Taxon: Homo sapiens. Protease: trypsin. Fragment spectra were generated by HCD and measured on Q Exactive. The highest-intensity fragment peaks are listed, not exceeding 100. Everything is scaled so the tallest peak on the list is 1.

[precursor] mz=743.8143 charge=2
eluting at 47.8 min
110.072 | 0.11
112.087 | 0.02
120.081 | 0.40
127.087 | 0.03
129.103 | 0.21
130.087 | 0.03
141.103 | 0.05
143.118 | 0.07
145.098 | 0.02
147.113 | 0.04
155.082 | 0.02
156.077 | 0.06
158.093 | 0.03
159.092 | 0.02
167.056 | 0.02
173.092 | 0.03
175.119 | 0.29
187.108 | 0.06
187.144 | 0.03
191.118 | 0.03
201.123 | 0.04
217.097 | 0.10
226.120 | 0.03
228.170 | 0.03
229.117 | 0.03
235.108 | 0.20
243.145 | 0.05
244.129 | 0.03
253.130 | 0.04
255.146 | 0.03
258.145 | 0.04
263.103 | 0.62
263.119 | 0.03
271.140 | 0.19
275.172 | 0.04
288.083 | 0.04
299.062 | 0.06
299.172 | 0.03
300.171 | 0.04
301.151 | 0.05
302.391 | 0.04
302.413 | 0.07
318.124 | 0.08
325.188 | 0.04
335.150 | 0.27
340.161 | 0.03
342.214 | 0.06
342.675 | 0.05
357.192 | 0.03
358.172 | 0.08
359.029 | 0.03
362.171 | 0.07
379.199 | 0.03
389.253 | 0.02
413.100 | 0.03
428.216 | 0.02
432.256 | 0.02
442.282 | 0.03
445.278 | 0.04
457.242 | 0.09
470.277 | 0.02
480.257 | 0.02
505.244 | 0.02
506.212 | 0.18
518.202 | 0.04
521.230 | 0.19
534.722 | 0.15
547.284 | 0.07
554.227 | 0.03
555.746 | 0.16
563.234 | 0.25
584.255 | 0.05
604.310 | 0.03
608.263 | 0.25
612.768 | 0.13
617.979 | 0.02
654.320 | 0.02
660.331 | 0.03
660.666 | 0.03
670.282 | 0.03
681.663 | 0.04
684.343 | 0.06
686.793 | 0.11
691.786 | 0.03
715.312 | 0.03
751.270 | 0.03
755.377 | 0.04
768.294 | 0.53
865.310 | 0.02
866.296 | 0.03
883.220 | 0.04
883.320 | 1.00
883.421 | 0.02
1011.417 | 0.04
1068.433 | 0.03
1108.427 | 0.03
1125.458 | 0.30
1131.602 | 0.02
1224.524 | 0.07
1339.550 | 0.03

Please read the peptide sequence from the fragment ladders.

The 2+ precursor at m/z 743.8143 corresponds to a neutral mass of 1485.614 Da.

y series from the C-terminal end, starting value H2O + H+ (19.018):
y1 175.119: +156.101 = R
y2 335.150: +160.031 = C(+57.02)
y3 521.230: +186.080 = W
y4 608.263: +87.033 = S
y5 768.294: +160.031 = C(+57.02)
y6 883.320: +115.026 = D
y(n) 1125.458: +242.138 = a gap consistent with E + L/I, or K + N
y(n) 1224.524: +99.066 = V
y(n) 1339.550: +115.026 = D
Step from the final y ion to the whole peptide (MH+): 147.07 = F

The b series is read from the N-terminus and starts from a proton (1.007):
b2 263.103: +262.096 = a gap consistent with D + F, or M + M
b3 362.171: +99.068 = V
b(n) 604.310: +242.139 = a gap consistent with E + L/I, or K + N

Partial sequence: FDV<gap 242.139>DC[Carbamidomethyl]SWC[Carbamidomethyl]R.

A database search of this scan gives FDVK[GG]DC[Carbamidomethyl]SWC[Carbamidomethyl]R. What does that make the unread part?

K[GG] accounts for the 242.139 gap (calc. 242.138).
The peptide's calculated mass is 1485.613 Da.

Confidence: 99%
Fragment assignments: y6 883.320, b2 263.103, y5 768.294, immonium F 120.081, y7 1125.458, y1 175.119, y2 335.150, y4 608.263, y7++ 563.234, a2 235.108, y3 521.230, y8++ 612.768, internal DVK[GG] 457.242, internal K[GG]D 358.172, y2-NH3 318.124, y8 1224.524, b3 362.171, internal VK[GG] 342.214, internal K[GG]DC[Carbamidomethyl] 518.202, y6-NH3 866.296, y5-NH3 751.270, y1-NH3 158.093, y9 1339.550, b4 604.310, y7-NH3 1108.427, y7-H2O++ 554.227, y9++ 670.282, immonium W 159.092, y6-H2O 865.310, immonium R-NH3 112.087